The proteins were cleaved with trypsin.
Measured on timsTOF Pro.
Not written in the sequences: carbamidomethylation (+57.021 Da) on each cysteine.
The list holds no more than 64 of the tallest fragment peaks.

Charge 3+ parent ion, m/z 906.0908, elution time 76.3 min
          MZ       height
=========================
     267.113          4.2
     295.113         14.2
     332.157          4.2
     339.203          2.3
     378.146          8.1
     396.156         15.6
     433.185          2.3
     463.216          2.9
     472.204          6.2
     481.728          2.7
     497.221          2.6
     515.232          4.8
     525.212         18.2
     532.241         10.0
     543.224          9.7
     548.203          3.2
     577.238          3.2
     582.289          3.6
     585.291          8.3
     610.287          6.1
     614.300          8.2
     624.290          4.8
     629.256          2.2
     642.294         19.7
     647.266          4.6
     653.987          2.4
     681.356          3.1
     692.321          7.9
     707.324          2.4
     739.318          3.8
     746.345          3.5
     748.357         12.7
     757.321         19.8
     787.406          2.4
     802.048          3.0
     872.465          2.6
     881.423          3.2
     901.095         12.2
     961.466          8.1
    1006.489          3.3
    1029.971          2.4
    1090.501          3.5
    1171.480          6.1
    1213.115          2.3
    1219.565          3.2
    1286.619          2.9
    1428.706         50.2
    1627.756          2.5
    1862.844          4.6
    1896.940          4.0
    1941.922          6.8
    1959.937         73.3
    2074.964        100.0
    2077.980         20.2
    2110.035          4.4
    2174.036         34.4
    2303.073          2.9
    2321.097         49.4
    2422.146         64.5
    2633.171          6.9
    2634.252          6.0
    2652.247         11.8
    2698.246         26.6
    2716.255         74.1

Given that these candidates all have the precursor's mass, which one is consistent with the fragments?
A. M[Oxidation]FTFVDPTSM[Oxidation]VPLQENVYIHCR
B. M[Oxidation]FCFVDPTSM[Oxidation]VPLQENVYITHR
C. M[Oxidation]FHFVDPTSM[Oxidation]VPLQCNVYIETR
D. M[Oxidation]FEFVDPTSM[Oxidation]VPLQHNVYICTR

Answer: A (M[Oxidation]FTFVDPTSM[Oxidation]VPLQENVYIHCR). For the b and y ions, the match counts are 17 for A, 2 for B, 3 for C and 2 for D.

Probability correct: 99%
Peak labels: a2 at 267.113, b2 at 295.113, internal PLQ at 339.203, b3-H2O at 378.146, b3 at 396.156, internal TFVD at 463.216, y3 at 472.204, a4 at 515.232, b4-H2O at 525.212, internal PTSM[Oxidation]V at 532.241, b4 at 543.224, internal PLQEN at 582.289, y4 at 585.291, a5 at 614.300, b5-H2O at 624.290, b5 at 642.294, internal PLQENV at 681.356, y5 at 748.357, b6 at 757.321, y14(2+) at 881.423, y7 at 961.466, y8 at 1090.501, b10-H2O at 1171.480, y11 at 1428.706, y16-H2O at 1941.922, y16 at 1959.937, y17 at 2074.964, y18-CH4SO at 2110.035, y18 at 2174.036, y19-H2O at 2303.073, y19 at 2321.097, y20 at 2422.146, parent at 2716.255